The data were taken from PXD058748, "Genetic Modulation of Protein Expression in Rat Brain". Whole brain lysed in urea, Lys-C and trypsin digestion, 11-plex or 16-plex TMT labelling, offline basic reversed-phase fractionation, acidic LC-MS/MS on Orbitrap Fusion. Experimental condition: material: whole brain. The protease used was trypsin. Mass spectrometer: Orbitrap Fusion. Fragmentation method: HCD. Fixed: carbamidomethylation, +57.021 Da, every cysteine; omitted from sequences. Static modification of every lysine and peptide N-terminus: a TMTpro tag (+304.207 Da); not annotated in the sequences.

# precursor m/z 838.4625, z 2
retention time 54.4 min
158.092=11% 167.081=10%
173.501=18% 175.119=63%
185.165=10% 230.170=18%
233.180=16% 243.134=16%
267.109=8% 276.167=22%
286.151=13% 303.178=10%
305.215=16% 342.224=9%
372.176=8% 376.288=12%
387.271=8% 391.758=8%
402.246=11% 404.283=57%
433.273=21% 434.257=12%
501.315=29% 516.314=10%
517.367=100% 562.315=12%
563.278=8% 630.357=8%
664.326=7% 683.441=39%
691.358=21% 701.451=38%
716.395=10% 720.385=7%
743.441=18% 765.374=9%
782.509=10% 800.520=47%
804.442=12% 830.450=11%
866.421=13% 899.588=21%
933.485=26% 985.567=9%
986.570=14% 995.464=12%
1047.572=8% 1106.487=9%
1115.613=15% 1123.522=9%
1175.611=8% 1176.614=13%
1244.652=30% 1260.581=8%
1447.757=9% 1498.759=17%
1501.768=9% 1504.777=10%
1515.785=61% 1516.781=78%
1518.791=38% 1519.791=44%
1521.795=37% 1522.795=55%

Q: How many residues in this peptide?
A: Residue count: 11.

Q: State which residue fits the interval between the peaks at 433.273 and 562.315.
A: The observed gap, 129.042, agrees with the residue mass of glutamate (E), 129.043.

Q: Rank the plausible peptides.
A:
1. QEEIEIEVVQR 99%

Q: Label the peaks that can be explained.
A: y1 at 175.119 | y4 at 501.315 | b5 at 933.485 | b1 at 433.273 | b3 at 691.358 | y6 at 743.441 | cleaved tag at 305.215 | y2-NH3 at 286.151 | b4 at 804.442 | b2 at 562.315 | y3 at 402.246 | y1-NH3 at 158.092 | y2 at 303.178 | y8 at 985.567 | b7 at 1175.611 | y5 at 630.357 | int EEI at 372.176
Another precursor seems to contribute: EAGSAIEAEELVR [z=2] - y3 at 387.271 | y4 at 516.314 | y6 at 716.395 | b5 at 720.385 | y12 at 1244.652